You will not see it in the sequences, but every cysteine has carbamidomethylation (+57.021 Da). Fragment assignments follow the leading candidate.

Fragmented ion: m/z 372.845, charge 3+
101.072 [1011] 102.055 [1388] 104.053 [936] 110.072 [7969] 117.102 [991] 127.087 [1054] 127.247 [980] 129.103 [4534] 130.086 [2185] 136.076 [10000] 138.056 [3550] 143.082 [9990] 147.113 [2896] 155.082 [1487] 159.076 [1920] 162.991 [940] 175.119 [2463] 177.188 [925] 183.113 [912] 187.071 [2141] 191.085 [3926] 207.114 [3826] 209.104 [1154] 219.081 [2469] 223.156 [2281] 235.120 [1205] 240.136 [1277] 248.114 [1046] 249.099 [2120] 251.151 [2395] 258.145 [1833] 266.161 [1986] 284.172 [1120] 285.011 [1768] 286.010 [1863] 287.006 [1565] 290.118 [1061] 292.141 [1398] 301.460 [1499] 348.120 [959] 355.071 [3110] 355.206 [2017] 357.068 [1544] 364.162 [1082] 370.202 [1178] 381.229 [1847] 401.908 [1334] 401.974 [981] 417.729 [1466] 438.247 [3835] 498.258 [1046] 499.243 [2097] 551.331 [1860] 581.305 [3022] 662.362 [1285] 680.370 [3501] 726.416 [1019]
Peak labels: immonium E 102.055; immonium M 104.053; immonium H 110.072; y_1-H2O 129.103; y_1-NH3 130.086; y_1 147.113; a_2 191.085; b_2 219.081; y_2-H2O 266.161; y_2 284.172; b_3 290.118; internal GPH 292.141; internal AM[Oxidation]E 348.120; y_3 381.229; y_4 438.247; y_5 551.331; y_6-H2O 662.362; y_6 680.370
Best hit: SMAM[Oxidation]ELGPHK
P(correct): 99%
Mods: oxidation on M4
Chemical formula: C46H77N13O15S2
Explained intensity: 35%
Bond coverage: 8 of 9
Observed mass: 1115.513 Da
Order taken from the database: S1-M2

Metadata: Species: Sus scrofa domesticus. Protease for the digest: trypsin. Instrument used: Q Exactive HF. Fragmentation used: HCD.